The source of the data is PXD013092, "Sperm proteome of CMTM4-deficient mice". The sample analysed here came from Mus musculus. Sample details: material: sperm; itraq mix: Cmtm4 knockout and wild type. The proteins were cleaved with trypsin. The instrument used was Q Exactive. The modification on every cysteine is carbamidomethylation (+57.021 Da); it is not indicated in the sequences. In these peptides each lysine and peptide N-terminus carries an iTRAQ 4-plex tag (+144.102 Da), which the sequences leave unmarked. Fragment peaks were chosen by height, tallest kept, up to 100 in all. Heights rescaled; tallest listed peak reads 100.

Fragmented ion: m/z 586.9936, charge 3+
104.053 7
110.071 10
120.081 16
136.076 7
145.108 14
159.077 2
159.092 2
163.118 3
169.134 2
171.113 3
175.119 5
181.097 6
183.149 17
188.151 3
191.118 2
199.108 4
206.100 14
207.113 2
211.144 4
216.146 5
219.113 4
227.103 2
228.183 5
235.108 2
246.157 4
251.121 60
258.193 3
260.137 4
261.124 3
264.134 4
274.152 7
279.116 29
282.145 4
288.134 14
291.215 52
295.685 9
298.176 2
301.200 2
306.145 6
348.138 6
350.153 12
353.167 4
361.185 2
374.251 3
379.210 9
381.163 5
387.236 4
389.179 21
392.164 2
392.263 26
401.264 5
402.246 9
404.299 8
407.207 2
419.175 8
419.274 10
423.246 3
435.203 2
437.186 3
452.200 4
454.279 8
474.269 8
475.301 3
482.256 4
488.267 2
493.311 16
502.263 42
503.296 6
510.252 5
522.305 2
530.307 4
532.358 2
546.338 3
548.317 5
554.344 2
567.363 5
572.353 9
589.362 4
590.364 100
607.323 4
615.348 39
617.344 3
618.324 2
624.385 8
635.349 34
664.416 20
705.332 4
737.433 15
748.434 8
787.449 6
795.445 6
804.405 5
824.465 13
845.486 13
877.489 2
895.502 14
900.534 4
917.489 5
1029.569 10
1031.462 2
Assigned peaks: intact tag (145.108), b1 (260.137), y1 (291.215), int. PIS (298.176), a2 (361.185), b2 (389.179), y2-H2O (401.264), y2-NH3 (402.246), y2 (419.274), y6²⁺ (423.246), a3 (474.269), b3 (502.263), y3-H2O (530.307), y3 (548.317), b4 (615.348), y4-H2O (617.344), y4-NH3 (618.324), y4 (635.349), y5 (748.434), b6-H2O (795.445), y6 (845.486), y8-H2O (1029.569)
Putative peptide: DEILPTTPISEQK (near certain)
PTMs: only the fixed ones | Elemental formula: C72[13C]6H131N17[15N]2O26 | Monoisotopic mass: 1757.9655 Da | Error: -3.7 ppm | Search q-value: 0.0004 | From protein: Small ribosomal subunit protein uS3 (Rps3, P62908) | Location: 215-227 | Order not fixed by the main ion series: P5-T7